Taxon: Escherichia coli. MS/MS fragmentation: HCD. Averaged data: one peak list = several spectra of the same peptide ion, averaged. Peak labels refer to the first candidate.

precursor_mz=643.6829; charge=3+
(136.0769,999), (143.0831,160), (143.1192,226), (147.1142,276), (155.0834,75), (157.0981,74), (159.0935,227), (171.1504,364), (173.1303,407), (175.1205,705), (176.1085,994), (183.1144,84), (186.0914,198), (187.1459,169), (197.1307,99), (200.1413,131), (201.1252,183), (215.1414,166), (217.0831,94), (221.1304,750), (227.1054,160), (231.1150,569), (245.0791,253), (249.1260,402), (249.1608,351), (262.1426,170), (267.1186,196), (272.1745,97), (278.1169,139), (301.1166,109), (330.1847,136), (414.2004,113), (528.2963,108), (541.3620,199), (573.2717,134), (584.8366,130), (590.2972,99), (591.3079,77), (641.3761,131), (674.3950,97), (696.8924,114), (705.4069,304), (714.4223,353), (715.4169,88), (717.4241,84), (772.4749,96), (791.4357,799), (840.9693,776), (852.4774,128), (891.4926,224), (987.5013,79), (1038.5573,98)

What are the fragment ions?
791.44 [y14^2]; 840.97 [y15^2]; 221.13 [a2]; 175.12 [y1]; 231.12 [b2-18]; 173.13 [int. TV-28]; 249.13 [b2]; 705.41 [y12^2]; 159.09 [imm(W)]; 891.49 [y16^2]; 541.36 [y4]; 201.13 [int. TV]; 227.11 [int. EP]; 143.08 [int. AA]; 330.18 [b3-18]; 641.38 [y11^2]; 584.84 [y10^2]; 852.48 [y8-17]; 696.89 [y12-17^2]; 414.20 [int. GDQL]; 301.12 [int. GDQ]; 528.30 [y9^2]; 1038.56 [y9-17]; 183.11 [int. TV-18]; 157.10 [int. VG]

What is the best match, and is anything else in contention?
FTVGDQLLWGAAEPLRR 0.99

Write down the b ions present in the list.
b2.